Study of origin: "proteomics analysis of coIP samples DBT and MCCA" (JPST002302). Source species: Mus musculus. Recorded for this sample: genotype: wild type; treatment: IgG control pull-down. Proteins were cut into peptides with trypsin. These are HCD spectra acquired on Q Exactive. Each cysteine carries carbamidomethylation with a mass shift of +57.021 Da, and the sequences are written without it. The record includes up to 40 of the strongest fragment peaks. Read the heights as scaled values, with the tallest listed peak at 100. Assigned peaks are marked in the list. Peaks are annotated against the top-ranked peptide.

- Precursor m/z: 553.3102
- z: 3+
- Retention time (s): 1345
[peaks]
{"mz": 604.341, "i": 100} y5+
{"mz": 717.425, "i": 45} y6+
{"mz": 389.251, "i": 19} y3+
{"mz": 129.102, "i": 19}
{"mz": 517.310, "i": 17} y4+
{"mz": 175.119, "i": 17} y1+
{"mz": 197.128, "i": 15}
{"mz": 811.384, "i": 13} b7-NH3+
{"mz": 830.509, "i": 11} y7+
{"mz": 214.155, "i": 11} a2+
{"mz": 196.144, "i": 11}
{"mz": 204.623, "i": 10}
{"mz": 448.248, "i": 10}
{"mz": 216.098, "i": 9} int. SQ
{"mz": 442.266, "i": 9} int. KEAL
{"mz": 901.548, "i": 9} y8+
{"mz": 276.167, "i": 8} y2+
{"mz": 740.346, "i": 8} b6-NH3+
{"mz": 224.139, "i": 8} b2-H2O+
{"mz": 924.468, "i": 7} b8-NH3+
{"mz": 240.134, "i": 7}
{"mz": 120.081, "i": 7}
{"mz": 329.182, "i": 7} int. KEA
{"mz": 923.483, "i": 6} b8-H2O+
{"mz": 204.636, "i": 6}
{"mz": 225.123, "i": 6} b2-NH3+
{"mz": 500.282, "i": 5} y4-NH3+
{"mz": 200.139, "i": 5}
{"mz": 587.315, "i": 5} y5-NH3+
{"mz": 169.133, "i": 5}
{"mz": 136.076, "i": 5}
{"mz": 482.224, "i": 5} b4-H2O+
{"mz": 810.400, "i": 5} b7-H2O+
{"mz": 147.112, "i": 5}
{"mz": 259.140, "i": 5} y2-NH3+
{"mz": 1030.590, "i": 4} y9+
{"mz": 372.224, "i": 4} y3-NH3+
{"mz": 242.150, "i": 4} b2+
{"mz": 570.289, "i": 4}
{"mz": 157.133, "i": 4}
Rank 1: QLEEKEALISQLTR
Estimated probability: 0.99
Could also be: nothing close
Modifications: none
Molecular formula: C71H124N20O25
Backbone bonds with an ion: 10 of 13
Protein's organism: Mus musculus
Stretches of unproven order: Q1-L2, E3-K5